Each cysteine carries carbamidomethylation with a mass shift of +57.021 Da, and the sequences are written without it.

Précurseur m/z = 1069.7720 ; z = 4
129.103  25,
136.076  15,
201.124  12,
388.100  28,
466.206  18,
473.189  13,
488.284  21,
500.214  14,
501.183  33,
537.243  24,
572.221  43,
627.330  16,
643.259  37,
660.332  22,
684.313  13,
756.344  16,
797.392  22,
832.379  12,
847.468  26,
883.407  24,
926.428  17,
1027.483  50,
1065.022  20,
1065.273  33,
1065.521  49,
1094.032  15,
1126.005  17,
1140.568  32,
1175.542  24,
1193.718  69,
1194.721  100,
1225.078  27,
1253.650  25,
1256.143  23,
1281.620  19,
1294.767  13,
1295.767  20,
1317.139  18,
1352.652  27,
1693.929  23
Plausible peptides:
1. EGAAHAFAQYNLDQFTPVKIEGYEDQVLITEHGDLGNGK selected as M+1 [fairly high, 90%]
Mods: none
Molecular formula: C190H284N50O63
Matched intensity: 45%
Bond coverage: 14 of 38
Protein's organism: Homo sapiens
Marked peaks: y5 at 488.28, y7 at 660.33, y8 at 797.39, y9 at 926.43, y10 at 1027.48, y11 at 1140.57, y12 at 1253.65, y12++ at 627.33, y20++ at 1094.03, y23++ at 1256.14, b5 at 466.21, b6 at 537.24, b7 at 684.31, b9 at 883.41, b15++ at 832.38, y1-H2O at 129.10, prec-H2O++++ at 1065.02, prec-NH3++++ at 1065.27, Imm-Y at 136.08, prec-NH3++++ isotope at 1065.52

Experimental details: Organism: Homo sapiens. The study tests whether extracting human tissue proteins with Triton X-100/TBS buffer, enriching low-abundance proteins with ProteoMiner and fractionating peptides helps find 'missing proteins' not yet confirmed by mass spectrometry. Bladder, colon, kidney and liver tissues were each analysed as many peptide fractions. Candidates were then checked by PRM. Experimental condition: material: bladder tissue; method: LC-MS/MS, Q Exactive HF. Protease used: trypsin. Fragmentation by HCD.